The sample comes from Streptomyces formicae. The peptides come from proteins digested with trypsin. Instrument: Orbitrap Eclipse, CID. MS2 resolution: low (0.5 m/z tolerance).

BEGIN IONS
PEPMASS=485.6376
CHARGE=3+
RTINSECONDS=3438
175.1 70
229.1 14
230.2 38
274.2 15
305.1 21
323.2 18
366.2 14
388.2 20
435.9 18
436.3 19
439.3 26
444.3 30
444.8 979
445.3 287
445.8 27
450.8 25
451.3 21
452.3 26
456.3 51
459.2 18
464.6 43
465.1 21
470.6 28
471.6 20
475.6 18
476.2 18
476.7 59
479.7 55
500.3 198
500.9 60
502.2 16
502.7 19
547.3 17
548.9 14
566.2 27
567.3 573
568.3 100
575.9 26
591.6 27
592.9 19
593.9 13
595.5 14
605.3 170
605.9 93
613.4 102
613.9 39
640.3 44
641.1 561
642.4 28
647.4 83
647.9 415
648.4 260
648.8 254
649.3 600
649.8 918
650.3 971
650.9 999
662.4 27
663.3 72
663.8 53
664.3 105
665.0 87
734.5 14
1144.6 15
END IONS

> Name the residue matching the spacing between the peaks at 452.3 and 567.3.
The difference is 115.0, which corresponds to aspartate (D), residue mass 115.0.

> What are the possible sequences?
  (+304.21)-FDK(+304.21)PLAR [near certain]

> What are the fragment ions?
y1 = 175.1 | y4-NH3 = 439.3 | y5²⁺ = 444.8 | b1 = 452.3 | y4 = 456.3 | parent-H2O³⁺ = 479.7 | b3²⁺ = 500.3 | b2 = 567.3 | b2+i = 568.3 | b5²⁺ = 605.3 | b6²⁺ = 641.1